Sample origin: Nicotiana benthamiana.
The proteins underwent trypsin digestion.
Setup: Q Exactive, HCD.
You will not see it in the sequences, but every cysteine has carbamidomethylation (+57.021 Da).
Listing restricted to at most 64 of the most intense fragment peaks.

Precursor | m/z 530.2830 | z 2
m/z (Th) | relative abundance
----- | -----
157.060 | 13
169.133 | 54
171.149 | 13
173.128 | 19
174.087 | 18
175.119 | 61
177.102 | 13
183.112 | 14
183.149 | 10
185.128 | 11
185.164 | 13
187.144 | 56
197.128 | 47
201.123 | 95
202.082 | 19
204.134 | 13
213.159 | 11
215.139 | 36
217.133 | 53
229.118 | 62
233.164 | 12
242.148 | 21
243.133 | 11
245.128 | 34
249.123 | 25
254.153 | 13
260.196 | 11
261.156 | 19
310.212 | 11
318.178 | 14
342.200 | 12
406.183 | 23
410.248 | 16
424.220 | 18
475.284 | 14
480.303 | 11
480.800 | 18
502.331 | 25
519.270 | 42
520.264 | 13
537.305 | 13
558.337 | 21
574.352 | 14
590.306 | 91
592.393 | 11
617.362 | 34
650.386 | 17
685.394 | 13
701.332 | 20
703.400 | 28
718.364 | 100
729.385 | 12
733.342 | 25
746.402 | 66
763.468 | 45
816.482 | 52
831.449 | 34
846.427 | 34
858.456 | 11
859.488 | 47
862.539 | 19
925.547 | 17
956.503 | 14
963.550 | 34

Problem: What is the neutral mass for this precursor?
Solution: Take the m/z, subtract 1.00728, multiply what remains by 2, and you get 1058.551 Da.

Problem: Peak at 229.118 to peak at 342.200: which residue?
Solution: The step is 113.082; leucine or isoleucine (L/I) has residue mass 113.084 and matches it.

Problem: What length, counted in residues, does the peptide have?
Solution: 9 residues long.

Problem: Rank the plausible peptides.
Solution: DLLQAICAR (99%)

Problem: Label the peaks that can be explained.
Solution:
175.119	y1
201.123	a2
229.118	b2
342.200	b3
406.183	y3
519.270	y4
590.306	y5
701.332	y6-NH3
718.364	y6
831.449	y7

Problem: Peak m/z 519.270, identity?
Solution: m/z 519.270 represents y4, namely the last 4 residues (ICAR), charge 1+.